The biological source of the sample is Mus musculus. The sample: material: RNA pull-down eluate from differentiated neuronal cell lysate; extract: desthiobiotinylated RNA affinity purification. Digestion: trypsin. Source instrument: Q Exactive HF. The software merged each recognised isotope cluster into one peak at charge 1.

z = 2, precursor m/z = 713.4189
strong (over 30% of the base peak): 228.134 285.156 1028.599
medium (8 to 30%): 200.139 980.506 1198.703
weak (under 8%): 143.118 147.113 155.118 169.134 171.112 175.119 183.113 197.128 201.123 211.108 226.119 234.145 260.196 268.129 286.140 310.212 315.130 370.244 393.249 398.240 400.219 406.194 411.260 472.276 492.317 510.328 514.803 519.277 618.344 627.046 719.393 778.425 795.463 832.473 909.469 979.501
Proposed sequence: NLGIPVITVLGDSK, 99%
Modifications: none
Chemical formula: C64H112N16O20
Calculated mass: 1424.8239 Da
Explained intensity: 89%
Bonds covered: 10 of 13
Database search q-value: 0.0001
From protein: Cytoskeleton-associated protein 5 (Ckap5, A2AGT5)
Position in protein: 941-954
Protein's organism: Mus musculus
Neutral mass: 1424.823 Da
Residues the ladder does not order: N1-L2, P5-V6, G11-D12
Assignments: 147.11: y1, 234.15: y2, 406.19: y4, 519.28: y5, 618.34: y6, 719.39: y7, 832.47: y8, 1028.60: y10, 514.80: y10 2+, 1198.70: y12, 228.13: b2, 285.16: b3, 398.24: b4, 211.11: b2-NH3, 268.13: b3-NH3, 200.14: a2, 370.24: a4, 143.12: internal LG-CO, 169.13: internal PV-CO, 171.11: internal LG, 183.11: internal TV-H2O, 197.13: internal PV, 201.12: internal TV, 286.14: internal LGD, 310.21: internal IPV, 411.26: internal PVIT, 510.33: internal PVITV